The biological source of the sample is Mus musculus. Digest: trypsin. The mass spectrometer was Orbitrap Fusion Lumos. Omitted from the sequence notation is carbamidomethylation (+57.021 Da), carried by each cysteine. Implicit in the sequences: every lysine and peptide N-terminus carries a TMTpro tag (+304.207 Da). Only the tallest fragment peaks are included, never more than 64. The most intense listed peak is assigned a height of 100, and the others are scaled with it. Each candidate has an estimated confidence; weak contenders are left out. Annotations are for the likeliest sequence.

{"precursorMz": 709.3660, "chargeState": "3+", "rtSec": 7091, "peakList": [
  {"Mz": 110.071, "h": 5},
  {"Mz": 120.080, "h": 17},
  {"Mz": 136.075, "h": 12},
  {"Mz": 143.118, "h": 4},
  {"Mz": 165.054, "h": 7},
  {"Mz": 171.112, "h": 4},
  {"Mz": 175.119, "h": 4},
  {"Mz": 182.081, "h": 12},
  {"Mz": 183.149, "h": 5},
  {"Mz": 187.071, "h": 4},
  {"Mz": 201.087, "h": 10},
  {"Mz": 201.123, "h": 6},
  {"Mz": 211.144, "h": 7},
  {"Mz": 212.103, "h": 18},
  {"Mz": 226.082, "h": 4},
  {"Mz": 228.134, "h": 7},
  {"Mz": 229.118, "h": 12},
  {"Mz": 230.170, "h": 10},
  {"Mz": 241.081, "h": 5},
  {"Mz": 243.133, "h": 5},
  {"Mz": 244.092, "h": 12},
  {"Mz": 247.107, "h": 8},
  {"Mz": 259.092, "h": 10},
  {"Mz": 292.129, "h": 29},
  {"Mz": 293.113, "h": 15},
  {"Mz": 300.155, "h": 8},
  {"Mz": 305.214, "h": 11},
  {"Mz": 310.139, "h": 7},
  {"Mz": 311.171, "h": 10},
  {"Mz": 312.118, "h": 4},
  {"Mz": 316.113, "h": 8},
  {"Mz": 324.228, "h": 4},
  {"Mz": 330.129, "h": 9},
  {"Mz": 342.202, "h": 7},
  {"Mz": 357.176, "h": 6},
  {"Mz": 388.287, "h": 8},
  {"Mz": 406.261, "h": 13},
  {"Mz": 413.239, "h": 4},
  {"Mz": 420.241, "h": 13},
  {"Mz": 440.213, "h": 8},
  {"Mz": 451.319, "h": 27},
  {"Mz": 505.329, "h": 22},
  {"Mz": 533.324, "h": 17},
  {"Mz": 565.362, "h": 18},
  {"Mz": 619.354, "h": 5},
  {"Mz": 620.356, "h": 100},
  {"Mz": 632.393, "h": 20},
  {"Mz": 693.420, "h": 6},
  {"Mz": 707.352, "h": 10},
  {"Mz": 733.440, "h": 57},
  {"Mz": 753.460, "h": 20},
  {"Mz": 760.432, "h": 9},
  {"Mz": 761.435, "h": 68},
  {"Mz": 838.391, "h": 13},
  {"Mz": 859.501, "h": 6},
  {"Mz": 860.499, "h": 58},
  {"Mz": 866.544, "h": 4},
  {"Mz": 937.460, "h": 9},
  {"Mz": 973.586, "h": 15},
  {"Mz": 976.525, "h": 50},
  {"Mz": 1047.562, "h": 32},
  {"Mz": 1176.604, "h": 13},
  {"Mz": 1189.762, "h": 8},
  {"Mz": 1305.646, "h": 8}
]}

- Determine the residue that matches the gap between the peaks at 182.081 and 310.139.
  Delta = 128.058; match: glutamine (Q) (residue mass 128.059).

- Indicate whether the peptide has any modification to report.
  No, there is none to report.

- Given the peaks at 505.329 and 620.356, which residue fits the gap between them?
  The residue mass of aspartate (D) is 115.027, which matches the gap of 115.027.

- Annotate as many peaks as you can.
  182.081: y1+ +Y
310.139: y2+ +Q
406.261: b1+ +T
505.329: b2+ +V
620.356: b3+ +D
733.440: b4+ +L
976.525: b6+ +QD
1047.562: b7+ +A
1176.604: b8+ +E
1305.646: b9+ +E
292.129: y2-H2O+
293.113: y2-NH3+
300.155: int(EAV)
312.118: int(AEE-H2O)
316.113: int(DAE)
330.129: int(AEE)
342.202: int(VEL)
357.176: int(DLQ)
413.239: int(AVEL)
136.075: imm(Y)
305.214: cleaved tag

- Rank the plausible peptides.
    TVDLQDAEEAVELVQY (99%)

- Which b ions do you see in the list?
  b1, b2, b3, b4, b6, b7, b8 and b9.

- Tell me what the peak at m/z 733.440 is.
  The annotation at m/z 733.440 is b4+, which stands for the first 4 residues (TVDL), charge 1+.

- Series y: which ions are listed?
  y1 and y2.